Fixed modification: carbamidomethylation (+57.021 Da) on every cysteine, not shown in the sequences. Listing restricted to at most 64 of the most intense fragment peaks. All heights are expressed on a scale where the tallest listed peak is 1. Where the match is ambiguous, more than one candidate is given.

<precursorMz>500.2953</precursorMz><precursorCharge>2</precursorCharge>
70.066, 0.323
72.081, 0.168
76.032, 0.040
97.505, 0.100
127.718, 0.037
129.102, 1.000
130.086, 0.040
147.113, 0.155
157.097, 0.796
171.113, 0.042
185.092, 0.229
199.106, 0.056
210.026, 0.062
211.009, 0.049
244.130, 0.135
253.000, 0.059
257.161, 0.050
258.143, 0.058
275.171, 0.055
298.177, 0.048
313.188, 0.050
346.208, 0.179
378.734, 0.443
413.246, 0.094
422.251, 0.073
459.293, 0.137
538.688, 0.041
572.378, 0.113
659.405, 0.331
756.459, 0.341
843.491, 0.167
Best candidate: GVSPSLLAQK
Probability correct: 0.99
Alternatives: n/a
Modifications: none | Monoisotopic mass: 998.5760 Da | Precursor mass error: +0.0 ppm | Matched intensity: 91% | Cleavages seen: 8 of 9 | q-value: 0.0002 | Precursor neutral mass: 998.576 Da
Peak identities:
* 147.11 = y1
* 275.17 = y2
* 346.21 = y3
* 459.29 = y4
* 572.38 = y5
* 659.41 = y6
* 756.46 = y7
* 378.73 = y7^2
* 843.49 = y8
* 422.25 = y8^2
* 157.10 = b2
* 244.13 = b3
* 130.09 = y1-NH3
* 257.16 = y2-H2O
* 258.14 = y2-NH3
* 413.25 = y8-H2O^2
* 129.10 = a2
* 185.09 = internal SP
* 298.18 = internal PSL
* 313.19 = internal LAQ
* 70.07 = imm P
* 72.08 = imm V

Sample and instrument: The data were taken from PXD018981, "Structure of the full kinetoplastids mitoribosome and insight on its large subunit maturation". The study covers Leishmania tarentolae and Trypanosoma cruzi cruzi. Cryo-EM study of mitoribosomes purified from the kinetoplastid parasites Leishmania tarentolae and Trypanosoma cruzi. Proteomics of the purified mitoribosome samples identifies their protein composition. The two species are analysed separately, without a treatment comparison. Protease used: trypsin. MS used: Q Exactive.